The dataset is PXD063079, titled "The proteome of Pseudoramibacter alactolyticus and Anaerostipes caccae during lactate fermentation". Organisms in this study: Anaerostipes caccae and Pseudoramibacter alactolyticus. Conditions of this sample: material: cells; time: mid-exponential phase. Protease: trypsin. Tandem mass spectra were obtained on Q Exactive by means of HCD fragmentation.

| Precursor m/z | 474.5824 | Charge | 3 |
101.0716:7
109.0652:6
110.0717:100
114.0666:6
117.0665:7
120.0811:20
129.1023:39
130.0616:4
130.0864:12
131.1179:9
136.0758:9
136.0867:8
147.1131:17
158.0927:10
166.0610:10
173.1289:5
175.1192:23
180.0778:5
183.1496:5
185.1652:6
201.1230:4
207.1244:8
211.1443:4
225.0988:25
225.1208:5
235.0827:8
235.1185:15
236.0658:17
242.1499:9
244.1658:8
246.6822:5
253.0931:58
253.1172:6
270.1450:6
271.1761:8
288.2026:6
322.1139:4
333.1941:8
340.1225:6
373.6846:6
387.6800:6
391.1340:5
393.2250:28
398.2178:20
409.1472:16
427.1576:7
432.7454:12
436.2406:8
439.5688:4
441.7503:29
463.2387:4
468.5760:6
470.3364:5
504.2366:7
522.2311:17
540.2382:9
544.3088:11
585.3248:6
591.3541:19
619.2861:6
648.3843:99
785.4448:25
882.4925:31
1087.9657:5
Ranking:
  DHSSIPHGGFVLR (confidence 0.99)
Formula: C63H96N20O18; Monoisotopic mass: 1420.7211 Da; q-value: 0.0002; Taxon: Anaerostipes caccae
Peak annotations: immonium H = 110.0717, immonium F = 120.0811, y1-NH3+ = 158.0927, int(SI-CO) = 173.1289, y1+ = 175.1192, int(IP-CO) = 183.1496, int(SI) = 201.1230, int(PH-CO) = 207.1244, int(IP) = 211.1443, a2+ = 225.0988, b2-H2O+ = 235.0827, int(PH) = 235.1185, b2+ = 253.0931, y2-NH3+ = 271.1761, y2+ = 288.2026, b3-H2O+ = 322.1139, b3+ = 340.1225, b7++ = 387.6800, y7++ = 393.2250, b4-H2O+ = 409.1472, b4+ = 427.1576, y12+++ = 436.2406, y8++ = 441.7503, precursor-H2O+++ = 468.5760, b5-H2O+ = 522.2311, b5+ = 540.2382, y11++ = 585.3248, y5+ = 591.3541, b6-H2O+ = 619.2861, y6+ = 648.3843, y7+ = 785.4448, y8+ = 882.4925